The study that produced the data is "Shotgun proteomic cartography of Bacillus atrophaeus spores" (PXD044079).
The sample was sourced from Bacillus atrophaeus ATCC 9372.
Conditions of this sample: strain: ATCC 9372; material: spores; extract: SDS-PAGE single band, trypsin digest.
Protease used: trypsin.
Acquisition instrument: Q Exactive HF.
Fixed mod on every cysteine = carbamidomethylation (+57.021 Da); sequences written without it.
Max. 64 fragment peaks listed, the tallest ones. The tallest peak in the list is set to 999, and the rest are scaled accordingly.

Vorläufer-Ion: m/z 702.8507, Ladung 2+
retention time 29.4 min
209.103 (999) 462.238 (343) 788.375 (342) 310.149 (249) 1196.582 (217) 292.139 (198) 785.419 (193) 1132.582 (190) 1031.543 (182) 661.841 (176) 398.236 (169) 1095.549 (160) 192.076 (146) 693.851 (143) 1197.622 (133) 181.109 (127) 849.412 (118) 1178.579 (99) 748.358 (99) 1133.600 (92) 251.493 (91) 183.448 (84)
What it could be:
* AHTFVTGQTPAM[Oxidation]K (prob. 90%)
Elemental formula: C61H97N17O19S | Precursor error: +0.1 ppm | Intensity explained: 64% | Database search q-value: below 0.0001 | Protein match: Dehydrogenase (BATR1942_18190, A0ABM5M369) | Position in protein: 337-349 | Protein's organism: Bacillus atrophaeus | Precursor neutral mass: 1403.687 Da | Order not shown by the fragments: A1-H2, F4-V5, G7-T9, P10-K13
Interpreted peaks: 209.103 = b2 | 462.238 = y4 | 310.149 = b3 | 292.139 = b3-18 | 785.419 = y8-64 | 398.236 = y4-64 | 1095.549 = y10 | 693.851 = p-18(2+) | 181.109 = a2 | 849.412 = y8 | 1178.579 = y11-18 | 748.358 = y7